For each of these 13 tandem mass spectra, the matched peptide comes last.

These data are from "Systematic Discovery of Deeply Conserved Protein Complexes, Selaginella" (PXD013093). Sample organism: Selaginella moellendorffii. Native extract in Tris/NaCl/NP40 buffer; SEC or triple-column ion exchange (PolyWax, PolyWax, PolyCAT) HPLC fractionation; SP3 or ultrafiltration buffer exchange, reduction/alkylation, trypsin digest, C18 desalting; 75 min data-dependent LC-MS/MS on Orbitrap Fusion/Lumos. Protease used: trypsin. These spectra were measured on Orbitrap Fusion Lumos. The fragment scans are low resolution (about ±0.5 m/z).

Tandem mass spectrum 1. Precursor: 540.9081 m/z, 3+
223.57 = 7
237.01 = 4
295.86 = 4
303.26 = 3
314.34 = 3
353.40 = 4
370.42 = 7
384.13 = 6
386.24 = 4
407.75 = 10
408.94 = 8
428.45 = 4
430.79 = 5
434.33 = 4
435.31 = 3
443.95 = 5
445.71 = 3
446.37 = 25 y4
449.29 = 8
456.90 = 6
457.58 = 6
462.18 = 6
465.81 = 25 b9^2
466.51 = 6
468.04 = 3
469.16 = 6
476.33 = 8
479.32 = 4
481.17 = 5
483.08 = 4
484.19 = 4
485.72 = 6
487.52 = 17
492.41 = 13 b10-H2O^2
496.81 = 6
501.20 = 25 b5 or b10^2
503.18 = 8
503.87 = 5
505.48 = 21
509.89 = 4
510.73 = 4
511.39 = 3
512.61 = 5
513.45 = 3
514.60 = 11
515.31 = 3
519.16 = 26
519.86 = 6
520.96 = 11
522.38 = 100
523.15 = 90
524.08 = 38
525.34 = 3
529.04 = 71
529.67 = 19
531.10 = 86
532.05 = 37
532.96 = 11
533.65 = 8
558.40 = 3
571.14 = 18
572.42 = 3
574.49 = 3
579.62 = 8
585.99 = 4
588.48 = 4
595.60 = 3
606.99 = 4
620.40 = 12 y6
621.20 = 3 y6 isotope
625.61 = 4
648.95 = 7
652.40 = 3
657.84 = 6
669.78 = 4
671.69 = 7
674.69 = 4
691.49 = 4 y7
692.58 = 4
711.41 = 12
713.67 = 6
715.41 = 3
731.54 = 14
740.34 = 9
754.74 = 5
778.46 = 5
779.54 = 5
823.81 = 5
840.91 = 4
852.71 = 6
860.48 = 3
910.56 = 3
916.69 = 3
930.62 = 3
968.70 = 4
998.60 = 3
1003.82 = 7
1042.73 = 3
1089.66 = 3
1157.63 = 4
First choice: AADDQKDDAASSPSSR
Assignment confidence: 90%
Close rivals: none in contention
Molecular formula: C62H101N21O30; Precursor mass error: +0.1 ppm; Explained intensity: 10%; Bond coverage: 3 of 15; From protein: Alpha/beta hydrolase fold-5 domain-containing protein (SELMODRAFT_445559, D8SJJ6)

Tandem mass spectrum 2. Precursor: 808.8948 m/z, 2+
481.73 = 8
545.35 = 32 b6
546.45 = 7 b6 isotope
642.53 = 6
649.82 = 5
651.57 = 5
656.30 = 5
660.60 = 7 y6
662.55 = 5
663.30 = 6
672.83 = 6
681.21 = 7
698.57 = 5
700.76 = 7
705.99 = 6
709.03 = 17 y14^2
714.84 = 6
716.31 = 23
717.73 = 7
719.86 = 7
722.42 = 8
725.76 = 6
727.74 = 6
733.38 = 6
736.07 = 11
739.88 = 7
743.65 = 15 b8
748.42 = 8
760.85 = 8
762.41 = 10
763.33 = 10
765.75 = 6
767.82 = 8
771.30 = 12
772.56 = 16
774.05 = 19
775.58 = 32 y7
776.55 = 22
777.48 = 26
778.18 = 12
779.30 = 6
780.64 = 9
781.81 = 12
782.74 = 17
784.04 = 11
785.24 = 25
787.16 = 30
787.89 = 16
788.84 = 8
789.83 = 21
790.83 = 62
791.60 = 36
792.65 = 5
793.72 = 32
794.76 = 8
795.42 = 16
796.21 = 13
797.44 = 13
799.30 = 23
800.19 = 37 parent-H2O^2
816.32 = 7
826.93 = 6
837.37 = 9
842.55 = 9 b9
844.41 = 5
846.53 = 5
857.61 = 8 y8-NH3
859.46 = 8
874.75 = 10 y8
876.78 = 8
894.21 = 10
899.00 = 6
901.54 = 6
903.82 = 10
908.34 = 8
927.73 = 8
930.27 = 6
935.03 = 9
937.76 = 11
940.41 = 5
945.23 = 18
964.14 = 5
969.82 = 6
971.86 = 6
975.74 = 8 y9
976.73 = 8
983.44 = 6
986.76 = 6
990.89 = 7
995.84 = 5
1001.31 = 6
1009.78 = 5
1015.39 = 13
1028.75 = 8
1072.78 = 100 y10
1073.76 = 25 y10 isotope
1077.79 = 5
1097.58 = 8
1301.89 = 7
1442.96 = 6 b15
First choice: SLDGGDPTVDDSGLIR
Assignment confidence: 99%
Close rivals: none in contention
Molecular formula: C66H109N19O28; Precursor mass error: +3.8 ppm; Explained intensity: 25%; Bond coverage: 7 of 15

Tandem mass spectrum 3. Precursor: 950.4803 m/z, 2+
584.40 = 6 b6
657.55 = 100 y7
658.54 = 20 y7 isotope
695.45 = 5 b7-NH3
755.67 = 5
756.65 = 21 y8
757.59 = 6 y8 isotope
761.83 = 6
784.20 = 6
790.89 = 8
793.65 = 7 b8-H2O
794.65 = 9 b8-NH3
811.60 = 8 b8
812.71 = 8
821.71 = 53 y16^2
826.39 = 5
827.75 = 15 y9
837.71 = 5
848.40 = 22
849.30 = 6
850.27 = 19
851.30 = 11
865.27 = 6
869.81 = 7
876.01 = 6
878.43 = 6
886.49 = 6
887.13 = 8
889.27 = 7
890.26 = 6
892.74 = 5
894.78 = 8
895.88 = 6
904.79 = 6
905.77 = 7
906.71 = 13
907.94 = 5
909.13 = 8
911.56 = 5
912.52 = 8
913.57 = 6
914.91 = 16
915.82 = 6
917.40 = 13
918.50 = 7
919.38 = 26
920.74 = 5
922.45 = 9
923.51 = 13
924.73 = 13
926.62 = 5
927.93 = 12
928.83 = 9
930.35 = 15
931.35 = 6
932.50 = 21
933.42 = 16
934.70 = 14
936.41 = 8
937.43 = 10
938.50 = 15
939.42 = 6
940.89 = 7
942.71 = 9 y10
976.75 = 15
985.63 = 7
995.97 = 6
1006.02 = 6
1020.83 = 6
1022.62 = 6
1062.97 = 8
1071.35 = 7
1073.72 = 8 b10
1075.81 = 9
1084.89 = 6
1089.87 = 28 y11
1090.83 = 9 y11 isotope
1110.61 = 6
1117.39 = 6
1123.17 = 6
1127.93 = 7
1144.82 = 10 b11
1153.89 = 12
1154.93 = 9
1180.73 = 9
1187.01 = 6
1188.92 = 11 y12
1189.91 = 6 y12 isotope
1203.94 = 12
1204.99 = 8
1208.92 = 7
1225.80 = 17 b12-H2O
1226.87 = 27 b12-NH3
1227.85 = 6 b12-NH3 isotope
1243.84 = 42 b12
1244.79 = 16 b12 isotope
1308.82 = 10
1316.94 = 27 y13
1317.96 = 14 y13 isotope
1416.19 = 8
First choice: NGSPEVQVFDAVPAGGISR
Assignment confidence: 99%
Close rivals: none in contention
Molecular formula: C82H130N24O28; Precursor mass error: -1.4 ppm; Explained intensity: 42%; Bond coverage: 8 of 18

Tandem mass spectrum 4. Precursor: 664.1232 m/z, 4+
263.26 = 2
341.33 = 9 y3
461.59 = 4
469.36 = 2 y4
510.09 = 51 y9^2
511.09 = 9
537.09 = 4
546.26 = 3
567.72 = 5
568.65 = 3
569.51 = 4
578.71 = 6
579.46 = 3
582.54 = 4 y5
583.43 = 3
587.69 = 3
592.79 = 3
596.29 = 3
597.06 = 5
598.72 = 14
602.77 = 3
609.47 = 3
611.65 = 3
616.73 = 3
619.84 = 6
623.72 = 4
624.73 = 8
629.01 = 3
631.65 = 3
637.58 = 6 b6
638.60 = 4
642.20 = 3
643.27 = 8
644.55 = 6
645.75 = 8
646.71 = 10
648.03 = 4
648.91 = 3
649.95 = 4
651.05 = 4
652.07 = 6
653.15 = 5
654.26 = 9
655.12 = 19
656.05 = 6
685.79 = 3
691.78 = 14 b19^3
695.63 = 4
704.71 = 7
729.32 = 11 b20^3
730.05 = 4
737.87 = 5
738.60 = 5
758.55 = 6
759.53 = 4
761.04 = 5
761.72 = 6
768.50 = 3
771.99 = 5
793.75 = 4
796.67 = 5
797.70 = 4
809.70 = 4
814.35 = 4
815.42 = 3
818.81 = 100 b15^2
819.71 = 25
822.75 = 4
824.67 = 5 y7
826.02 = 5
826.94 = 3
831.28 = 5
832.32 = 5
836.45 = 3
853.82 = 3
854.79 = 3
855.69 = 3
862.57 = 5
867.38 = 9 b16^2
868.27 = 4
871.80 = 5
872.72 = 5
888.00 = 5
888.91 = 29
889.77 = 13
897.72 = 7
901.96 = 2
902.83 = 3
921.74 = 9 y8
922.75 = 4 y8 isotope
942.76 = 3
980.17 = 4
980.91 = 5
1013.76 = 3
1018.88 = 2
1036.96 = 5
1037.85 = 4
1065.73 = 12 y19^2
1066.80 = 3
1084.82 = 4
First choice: AVQKPIYNHVSGLLDPPELIQPPK
Assignment confidence: 99%
Close rivals: none in contention
Molecular formula: C123H197N31O34; Precursor mass error: -0.1 ppm; Explained intensity: 34%; Bond coverage: 8 of 23; From protein: Phosphoribulokinase (SELMODRAFT_182694, D8SU48)

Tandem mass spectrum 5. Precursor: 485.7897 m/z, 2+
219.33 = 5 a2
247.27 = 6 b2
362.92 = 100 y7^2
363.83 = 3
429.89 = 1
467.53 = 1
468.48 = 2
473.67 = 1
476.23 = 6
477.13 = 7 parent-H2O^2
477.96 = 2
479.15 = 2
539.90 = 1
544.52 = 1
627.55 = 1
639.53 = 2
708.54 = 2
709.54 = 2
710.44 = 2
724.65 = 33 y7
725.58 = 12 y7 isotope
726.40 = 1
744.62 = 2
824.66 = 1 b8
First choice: FVPPAVVNK
Assignment confidence: 95%
Close rivals: none in contention
Molecular formula: C47H75N11O11; Precursor mass error: +0.1 ppm; Explained intensity: 84%; Bond coverage: 2 of 8

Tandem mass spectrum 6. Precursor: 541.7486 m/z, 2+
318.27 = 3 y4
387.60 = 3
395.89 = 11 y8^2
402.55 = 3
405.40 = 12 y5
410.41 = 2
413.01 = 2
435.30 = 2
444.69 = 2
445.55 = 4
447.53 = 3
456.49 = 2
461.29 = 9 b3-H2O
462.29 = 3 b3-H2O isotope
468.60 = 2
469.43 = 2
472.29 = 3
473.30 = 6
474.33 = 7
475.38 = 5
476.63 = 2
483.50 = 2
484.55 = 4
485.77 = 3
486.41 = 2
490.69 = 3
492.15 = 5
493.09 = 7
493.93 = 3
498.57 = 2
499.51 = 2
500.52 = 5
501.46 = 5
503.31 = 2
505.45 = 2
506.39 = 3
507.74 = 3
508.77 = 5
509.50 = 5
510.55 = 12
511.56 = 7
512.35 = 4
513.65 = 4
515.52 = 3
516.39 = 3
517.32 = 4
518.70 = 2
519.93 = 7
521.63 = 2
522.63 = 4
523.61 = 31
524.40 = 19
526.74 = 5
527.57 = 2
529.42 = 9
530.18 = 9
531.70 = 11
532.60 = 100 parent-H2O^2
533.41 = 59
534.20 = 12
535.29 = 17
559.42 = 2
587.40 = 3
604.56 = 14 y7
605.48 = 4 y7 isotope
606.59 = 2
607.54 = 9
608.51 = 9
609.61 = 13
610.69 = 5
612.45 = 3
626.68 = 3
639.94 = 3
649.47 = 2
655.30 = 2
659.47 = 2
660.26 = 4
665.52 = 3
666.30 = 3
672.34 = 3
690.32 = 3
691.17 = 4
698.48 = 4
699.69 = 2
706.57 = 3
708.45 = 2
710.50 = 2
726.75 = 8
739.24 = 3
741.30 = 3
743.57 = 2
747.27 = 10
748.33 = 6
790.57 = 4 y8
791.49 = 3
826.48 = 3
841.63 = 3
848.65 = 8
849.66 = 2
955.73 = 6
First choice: EYWAQSGGGK
Assignment confidence: 98%
Close rivals: none in contention
Molecular formula: C48H67N13O16; Precursor mass error: -0.2 ppm; Explained intensity: 24%; Bond coverage: 4 of 9

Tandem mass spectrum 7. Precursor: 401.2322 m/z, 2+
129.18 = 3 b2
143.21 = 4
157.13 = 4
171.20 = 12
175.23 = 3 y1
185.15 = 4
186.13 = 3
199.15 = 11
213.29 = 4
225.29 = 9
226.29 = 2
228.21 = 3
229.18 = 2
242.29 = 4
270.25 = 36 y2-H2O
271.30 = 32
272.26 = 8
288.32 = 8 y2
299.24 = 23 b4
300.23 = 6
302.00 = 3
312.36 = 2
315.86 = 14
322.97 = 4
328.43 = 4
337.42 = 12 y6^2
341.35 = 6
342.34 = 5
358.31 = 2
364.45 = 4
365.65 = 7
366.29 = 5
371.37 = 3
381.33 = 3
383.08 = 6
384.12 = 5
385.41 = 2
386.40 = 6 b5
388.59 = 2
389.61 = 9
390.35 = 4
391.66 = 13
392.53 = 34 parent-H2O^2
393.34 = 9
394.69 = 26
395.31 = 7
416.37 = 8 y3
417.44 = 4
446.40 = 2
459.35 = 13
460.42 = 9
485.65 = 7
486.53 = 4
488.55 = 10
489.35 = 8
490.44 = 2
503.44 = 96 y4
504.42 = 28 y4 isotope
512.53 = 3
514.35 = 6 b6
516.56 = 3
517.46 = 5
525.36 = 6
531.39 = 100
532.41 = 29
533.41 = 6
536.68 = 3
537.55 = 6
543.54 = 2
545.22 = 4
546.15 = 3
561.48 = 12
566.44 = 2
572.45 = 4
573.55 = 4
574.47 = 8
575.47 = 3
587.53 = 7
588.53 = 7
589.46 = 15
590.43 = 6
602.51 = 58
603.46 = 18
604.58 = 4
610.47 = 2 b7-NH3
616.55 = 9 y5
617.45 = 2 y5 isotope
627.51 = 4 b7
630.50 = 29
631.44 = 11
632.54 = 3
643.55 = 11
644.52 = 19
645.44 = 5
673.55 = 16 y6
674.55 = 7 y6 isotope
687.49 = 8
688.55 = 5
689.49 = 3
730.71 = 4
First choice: AGGISQLR
Assignment confidence: 99%
Close rivals: none in contention
Molecular formula: C33H60N12O11; Precursor mass error: -0.8 ppm; Explained intensity: 29%; Bond coverage: 6 of 7

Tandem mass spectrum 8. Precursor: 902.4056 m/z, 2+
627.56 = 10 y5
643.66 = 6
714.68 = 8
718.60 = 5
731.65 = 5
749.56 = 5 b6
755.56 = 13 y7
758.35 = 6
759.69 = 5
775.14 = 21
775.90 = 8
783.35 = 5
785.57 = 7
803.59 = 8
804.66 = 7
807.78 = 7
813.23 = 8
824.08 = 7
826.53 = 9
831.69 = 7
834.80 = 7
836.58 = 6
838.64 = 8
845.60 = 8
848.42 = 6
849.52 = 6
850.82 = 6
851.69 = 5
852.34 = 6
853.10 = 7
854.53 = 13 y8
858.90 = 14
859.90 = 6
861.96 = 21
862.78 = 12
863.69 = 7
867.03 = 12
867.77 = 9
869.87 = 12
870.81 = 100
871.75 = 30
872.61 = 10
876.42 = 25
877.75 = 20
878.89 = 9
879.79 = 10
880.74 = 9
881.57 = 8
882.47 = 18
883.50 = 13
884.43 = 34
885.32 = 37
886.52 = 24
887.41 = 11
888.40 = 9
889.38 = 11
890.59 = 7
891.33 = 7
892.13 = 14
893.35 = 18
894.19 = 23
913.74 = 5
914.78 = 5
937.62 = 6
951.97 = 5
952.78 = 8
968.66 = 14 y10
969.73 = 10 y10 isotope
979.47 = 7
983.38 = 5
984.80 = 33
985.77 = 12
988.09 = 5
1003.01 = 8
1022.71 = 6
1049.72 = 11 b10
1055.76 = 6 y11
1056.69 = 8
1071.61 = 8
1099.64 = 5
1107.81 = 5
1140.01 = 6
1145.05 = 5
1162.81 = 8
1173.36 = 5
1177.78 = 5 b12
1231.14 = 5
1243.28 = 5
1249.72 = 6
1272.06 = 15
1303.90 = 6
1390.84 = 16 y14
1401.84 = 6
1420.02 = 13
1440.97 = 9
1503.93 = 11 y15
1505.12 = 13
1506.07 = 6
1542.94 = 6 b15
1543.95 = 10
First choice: HYLSM(ox)TSGGVGAYSDSR
Assignment confidence: 90%
Close rivals: none in contention
Molecular formula: C75H114N22O28S; Precursor mass error: +4.0 ppm; Explained intensity: 11%; Bond coverage: 8 of 16; From protein: Aminotransferase class I/classII large domain-containing protein (SELMODRAFT_145611, D8RBH6)

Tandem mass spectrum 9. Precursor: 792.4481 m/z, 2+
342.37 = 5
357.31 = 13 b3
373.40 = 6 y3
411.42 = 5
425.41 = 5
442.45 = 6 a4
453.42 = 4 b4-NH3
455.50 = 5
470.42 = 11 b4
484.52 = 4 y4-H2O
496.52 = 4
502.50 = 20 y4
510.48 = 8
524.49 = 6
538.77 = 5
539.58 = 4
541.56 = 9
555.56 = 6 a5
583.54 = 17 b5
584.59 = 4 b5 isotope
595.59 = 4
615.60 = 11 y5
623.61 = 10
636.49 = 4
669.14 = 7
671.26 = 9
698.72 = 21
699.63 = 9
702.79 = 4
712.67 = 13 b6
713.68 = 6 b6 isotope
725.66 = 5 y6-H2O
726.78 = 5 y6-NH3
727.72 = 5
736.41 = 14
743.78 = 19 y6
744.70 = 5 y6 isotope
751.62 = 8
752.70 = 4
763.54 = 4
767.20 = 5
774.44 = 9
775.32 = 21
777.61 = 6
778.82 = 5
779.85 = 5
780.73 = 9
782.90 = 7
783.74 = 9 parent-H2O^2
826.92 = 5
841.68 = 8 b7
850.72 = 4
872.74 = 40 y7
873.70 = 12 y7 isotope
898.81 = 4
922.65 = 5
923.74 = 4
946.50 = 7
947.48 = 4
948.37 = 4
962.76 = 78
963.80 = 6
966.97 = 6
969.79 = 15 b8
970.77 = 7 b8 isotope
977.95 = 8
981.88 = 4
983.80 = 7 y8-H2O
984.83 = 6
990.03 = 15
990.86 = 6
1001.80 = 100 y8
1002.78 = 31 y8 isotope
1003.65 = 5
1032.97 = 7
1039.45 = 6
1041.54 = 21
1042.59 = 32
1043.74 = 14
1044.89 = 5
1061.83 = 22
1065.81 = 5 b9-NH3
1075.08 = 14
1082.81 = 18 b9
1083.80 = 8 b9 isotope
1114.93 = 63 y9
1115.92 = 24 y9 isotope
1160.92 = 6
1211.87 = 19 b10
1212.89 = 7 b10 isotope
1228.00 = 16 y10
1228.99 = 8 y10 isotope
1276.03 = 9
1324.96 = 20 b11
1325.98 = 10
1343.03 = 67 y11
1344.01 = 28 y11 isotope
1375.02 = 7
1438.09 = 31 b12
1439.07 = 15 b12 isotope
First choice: LQDLLEEQIELIK
Assignment confidence: 99%
Close rivals: none in contention
Molecular formula: C71H122N16O24; Precursor mass error: -0.1 ppm; Explained intensity: 56%; Bond coverage: 11 of 12

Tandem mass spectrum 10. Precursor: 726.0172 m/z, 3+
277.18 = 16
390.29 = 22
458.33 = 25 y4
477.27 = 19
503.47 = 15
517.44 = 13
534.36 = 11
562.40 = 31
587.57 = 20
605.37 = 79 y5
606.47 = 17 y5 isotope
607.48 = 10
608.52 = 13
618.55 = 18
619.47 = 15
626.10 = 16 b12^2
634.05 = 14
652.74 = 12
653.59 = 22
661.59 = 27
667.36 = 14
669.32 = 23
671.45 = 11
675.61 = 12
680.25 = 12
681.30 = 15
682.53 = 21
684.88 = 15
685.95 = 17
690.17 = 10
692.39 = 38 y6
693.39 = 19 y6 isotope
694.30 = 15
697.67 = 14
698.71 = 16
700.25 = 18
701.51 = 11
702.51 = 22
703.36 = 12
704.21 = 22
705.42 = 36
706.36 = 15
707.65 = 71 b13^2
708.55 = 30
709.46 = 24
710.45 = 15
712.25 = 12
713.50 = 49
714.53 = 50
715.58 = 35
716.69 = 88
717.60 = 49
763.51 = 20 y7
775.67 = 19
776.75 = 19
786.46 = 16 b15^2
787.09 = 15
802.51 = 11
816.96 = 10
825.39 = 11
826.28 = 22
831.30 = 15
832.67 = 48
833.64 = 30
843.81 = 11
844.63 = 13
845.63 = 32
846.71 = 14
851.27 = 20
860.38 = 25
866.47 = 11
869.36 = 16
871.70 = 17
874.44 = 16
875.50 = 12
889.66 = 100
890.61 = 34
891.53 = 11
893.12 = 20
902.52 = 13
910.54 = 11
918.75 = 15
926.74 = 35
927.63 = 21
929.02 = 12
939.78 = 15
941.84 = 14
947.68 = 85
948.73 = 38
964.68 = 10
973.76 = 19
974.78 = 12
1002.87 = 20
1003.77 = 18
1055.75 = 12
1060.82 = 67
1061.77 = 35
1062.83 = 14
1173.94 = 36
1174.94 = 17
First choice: YTGKPAEEAGFVYASFPDAR
Assignment confidence: 90%
Close rivals: none in contention
Molecular formula: C100H142N24O31; Precursor mass error: +1.1 ppm; Explained intensity: 13%; Bond coverage: 5 of 19

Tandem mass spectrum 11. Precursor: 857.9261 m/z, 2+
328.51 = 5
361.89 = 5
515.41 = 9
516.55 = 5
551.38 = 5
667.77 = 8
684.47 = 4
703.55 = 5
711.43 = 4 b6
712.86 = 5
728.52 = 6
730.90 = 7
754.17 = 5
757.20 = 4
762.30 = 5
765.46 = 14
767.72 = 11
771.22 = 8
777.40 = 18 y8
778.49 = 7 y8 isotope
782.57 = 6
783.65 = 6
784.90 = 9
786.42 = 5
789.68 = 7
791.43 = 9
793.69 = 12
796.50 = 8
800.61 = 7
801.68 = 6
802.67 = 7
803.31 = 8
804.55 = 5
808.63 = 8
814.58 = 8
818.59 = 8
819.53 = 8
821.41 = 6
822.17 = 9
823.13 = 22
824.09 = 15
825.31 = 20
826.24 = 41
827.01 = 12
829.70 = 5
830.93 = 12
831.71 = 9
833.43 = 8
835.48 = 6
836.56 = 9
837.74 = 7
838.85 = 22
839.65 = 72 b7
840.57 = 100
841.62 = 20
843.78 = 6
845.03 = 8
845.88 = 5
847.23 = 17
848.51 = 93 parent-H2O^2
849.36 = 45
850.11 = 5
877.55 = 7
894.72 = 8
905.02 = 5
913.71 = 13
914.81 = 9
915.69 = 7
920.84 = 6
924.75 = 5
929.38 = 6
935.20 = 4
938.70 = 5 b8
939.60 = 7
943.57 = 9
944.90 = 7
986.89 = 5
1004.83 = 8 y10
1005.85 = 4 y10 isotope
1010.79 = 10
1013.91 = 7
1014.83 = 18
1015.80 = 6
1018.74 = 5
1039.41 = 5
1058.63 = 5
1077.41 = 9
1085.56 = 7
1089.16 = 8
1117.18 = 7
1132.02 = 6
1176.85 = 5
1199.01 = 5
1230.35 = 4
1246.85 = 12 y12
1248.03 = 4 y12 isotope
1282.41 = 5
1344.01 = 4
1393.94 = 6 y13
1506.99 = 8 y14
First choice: AHLM(ox)EIQVNGGTTAEK
Assignment confidence: 98%
Close rivals: none in contention
Molecular formula: C71H119N21O26S; Precursor mass error: +1.2 ppm; Explained intensity: 22%; Bond coverage: 6 of 15

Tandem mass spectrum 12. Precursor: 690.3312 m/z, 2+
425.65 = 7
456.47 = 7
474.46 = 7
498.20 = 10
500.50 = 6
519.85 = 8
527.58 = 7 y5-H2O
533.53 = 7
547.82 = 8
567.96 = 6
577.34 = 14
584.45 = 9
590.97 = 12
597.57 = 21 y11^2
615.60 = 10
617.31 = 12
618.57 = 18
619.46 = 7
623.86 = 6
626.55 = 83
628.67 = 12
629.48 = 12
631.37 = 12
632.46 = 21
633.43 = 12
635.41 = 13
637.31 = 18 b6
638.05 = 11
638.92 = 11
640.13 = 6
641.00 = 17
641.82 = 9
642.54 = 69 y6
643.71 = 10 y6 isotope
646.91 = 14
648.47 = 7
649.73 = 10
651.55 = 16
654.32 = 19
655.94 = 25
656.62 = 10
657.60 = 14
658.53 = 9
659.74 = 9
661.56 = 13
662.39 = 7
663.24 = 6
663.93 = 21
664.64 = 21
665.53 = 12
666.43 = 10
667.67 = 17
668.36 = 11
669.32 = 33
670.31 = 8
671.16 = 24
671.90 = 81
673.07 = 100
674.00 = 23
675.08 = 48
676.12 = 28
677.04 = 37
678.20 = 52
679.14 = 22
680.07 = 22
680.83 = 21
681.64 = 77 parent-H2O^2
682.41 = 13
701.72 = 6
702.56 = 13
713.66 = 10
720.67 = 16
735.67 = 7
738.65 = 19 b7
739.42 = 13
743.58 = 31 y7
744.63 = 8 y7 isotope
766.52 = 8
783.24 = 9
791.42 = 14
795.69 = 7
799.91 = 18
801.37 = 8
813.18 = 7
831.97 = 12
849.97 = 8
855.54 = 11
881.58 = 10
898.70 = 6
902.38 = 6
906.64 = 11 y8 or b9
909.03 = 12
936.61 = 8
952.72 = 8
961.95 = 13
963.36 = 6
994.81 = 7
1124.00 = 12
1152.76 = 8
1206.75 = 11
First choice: GEVTSYTPAGNQR
Assignment confidence: 90%
Close rivals: none in contention
Molecular formula: C57H90N18O22; Precursor mass error: +0.1 ppm; Explained intensity: 16%; Bond coverage: 3 of 12

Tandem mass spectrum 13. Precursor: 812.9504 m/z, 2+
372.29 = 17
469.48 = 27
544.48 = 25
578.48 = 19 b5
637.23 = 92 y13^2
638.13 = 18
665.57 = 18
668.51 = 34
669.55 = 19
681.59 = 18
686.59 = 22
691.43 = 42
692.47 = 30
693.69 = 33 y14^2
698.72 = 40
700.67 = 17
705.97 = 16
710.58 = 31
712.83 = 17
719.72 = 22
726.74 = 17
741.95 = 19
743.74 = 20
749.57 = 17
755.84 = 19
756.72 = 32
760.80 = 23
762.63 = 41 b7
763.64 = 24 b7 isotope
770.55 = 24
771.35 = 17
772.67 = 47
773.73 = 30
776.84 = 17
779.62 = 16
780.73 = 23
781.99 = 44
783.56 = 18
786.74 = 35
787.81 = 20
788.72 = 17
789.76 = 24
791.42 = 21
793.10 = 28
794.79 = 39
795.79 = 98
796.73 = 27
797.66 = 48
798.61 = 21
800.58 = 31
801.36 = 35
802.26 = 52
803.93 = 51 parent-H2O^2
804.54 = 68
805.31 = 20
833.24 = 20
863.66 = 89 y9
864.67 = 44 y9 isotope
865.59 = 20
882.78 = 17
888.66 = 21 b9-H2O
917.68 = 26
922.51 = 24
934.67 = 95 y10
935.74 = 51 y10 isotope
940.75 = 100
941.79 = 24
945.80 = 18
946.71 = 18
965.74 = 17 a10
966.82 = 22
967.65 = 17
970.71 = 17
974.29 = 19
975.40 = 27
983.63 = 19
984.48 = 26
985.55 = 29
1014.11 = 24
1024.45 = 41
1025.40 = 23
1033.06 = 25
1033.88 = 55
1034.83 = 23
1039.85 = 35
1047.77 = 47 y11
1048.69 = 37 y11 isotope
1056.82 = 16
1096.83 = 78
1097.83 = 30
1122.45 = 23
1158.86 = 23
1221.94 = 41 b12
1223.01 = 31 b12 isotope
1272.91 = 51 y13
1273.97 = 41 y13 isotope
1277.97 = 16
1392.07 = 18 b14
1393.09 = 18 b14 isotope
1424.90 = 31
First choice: (pyro)-QKLPQLAGSSIDAVSK
Assignment confidence: 99%
Close rivals: none in contention
Molecular formula: C71H121N19O24; Precursor mass error: +1.9 ppm; Explained intensity: 28%; Bond coverage: 7 of 15